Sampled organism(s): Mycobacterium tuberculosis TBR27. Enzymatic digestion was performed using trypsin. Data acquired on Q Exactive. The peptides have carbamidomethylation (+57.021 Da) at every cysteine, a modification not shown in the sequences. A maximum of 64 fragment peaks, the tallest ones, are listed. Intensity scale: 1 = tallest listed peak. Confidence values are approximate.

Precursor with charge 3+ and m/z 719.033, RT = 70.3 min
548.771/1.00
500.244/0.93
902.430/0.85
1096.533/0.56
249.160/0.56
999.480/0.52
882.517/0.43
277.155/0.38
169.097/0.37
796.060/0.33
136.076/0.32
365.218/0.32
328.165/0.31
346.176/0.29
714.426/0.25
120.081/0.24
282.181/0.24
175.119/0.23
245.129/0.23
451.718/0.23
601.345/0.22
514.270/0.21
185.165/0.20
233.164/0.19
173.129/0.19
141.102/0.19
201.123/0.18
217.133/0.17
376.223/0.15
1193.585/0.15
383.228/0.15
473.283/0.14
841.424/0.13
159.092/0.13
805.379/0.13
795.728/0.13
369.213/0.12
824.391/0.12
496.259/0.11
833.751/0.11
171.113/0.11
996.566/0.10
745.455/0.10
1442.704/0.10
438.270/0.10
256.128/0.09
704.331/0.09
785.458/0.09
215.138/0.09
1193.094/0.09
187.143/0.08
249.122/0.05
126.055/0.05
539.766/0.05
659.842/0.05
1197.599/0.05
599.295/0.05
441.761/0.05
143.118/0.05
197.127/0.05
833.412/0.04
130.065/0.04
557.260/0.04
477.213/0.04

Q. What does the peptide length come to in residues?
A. Number of residues: 19.

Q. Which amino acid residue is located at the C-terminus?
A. Arginine, symbol R.

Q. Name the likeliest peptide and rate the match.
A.
1. LSPALTMPFTPPPTFMNHR (0.99)

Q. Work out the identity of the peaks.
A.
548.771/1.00 [y9^2]
500.244/0.93 [y8^2]
902.430/0.85 [y7]
1096.533/0.56 [y9]
249.160/0.56 [?]
999.480/0.52 [y8]
882.517/0.43 [?]
277.155/0.38 [?]
169.097/0.37 [int PA]
796.060/0.33 [?]
136.076/0.32 [?]
365.218/0.32 [?]
328.165/0.31 [int LTM-H2O]
346.176/0.29 [int LTM]
714.426/0.25 [?]
120.081/0.24 [imm F]
282.181/0.24 [int PAL]
175.119/0.23 [y1]
245.129/0.23 [int PF]
451.718/0.23 [y7^2]
601.345/0.22 [?]
514.270/0.21 [int PALTM]
185.165/0.20 [?]
233.164/0.19 [?]
173.129/0.19 [a2]
141.102/0.19 [int PA-CO]
201.123/0.18 [b2]
217.133/0.17 [int PF-CO]
376.223/0.15 [?]
1193.585/0.15 [?]
383.228/0.15 [int PALT]
473.283/0.14 [?]
841.424/0.13 [?]
159.092/0.13 [?]
805.379/0.13 [y6]
795.728/0.13 [?]
369.213/0.12 [b4]
824.391/0.12 [?]
496.259/0.11 [?]
833.751/0.11 [?]
171.113/0.11 [?]
996.566/0.10 [?]
745.455/0.10 [?]
1442.704/0.10 [?]
438.270/0.10 [?]
256.128/0.09 [int SPA]
704.331/0.09 [y5]
785.458/0.09 [?]
215.138/0.09 [int LT]
1193.094/0.09 [?]
187.143/0.08 [int LT-CO]
249.122/0.05 [int FT]
126.055/0.05 [?]
539.766/0.05 [y9-H2O^2]
659.842/0.05 [?]
1197.599/0.05 [?]
599.295/0.05 [y10^2]
441.761/0.05 [?]
143.118/0.05 [?]
197.127/0.05 [int LT-H2O]
833.412/0.04 [?]
130.065/0.04 [?]
557.260/0.04 [y4]
477.213/0.04 [int TMPF]

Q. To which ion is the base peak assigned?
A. The peak at m/z 548.771 is the ion y9^2, which here means the last 9 residues (PPPTFMNHR), charge 2+.

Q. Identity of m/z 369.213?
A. m/z 369.213 is due to b4, that is, the first 4 residues (LSPA), charge 1+.